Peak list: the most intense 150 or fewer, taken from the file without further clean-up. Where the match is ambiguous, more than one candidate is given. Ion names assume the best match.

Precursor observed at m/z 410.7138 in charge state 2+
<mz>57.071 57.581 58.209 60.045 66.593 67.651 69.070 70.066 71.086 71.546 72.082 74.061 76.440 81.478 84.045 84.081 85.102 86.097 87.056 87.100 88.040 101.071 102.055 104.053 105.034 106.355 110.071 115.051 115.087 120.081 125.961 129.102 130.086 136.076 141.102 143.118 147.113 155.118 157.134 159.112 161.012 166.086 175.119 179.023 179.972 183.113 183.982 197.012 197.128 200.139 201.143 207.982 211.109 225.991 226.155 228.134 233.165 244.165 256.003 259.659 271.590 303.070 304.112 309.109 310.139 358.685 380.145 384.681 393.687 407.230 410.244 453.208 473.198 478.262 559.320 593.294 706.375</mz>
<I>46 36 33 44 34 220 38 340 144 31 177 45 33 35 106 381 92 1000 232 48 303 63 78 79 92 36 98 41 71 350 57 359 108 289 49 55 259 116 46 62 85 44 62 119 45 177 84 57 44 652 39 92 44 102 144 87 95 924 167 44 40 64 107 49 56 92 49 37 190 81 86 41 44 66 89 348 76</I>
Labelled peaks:
- 147.113: y1
- 244.165: y2
- 407.230: y3
- 478.262: y4
- 593.294: y5
- 706.375: y6
- 228.134: b2
- 129.102: y1-H2O
- 130.086: y1-NH3
- 226.155: y2-H2O
- 211.109: b2-NH3
- 87.056: a1
- 200.139: a2
- 70.066: imm. P
- 84.081: imm. K-NH3
- 86.097: imm. L/I
- 88.040: imm. D
- 136.076: imm. Y
- 87.100: imm. L/I iso1
- 201.143: a2 iso1
Shortlist:
1) NLDAYPK, confident
Chemical formula: C37H57N9O12 | Error: +0.5 ppm | Explained intensity: 56% | Bond coverage: 6 of 6

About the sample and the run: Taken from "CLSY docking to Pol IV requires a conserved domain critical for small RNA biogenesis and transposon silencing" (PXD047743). The specimen is from Arabidopsis thaliana. Conditions of this sample: material: flowers, immunoprecipitated. Cleaved with trypsin. Instrument = Q Exactive.